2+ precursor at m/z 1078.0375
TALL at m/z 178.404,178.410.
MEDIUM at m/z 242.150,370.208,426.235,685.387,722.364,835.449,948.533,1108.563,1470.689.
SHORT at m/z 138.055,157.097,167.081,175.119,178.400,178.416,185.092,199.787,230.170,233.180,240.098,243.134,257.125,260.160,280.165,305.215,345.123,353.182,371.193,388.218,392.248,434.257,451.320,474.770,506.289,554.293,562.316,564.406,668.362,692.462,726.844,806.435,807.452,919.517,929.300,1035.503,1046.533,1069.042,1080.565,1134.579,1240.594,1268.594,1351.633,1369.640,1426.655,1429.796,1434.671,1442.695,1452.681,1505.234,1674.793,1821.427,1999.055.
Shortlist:
* (+304.21)-SNSEIIC(+57.02)C(+57.02)TTPSLQQL (firm)
Modifications: a TMTpro tag on the N-terminus, carbamidomethylation on C7 and carbamidomethylation on C8
Formula: C83[13C]7H152N22[15N]2O32S2
Calculated monoisotopic mass: 2154.0621 Da
Error: -0.8 ppm
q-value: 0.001
Source protein: Hepatocyte growth factor receptor (MET, P08581)
Cleavage: one end was not made by the enzyme
Residues whose order the peaks leave open: S3-E4, P11-L13, Q15-L16
Fragment assignments: 242.150 -> y2-H2O; 243.134 -> y2-NH3; 260.160 -> y2; 305.215 -> whole tag; 370.208 -> y3-H2O; 371.193 -> y3-NH3; 388.218 -> y3; 392.248 -> b1; 426.235 -> internal PSLQ; 506.289 -> b2; 554.293 -> internal PSLQQ; 668.362 -> y6-NH3; 685.387 -> y6; 722.364 -> b4; 807.452 -> a5; 835.449 -> b5; 948.533 -> b6; 1069.042 -> precursor-H2O^2; 1080.565 -> a7; 1108.563 -> b7; 1240.594 -> a8; 1268.594 -> b8; 1351.633 -> b9-H2O; 1369.640 -> b9; 1442.695 -> a10; 1452.681 -> b10-H2O; 1470.689 -> b10

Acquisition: Organism of origin: Homo sapiens. Experimental condition: strain: HCT116; material: cell lysate; extract: soluble fraction after 48-58 °C heat gradient; multiplexed treatments: water control, O-acetyl-ADP-ribose, ADP-ribose, nicotinamide, NAD, AMP (1 mM each). The digestion used trypsin. The mass spectrometer used was Orbitrap Fusion Lumos, with HCD as the fragmentation method.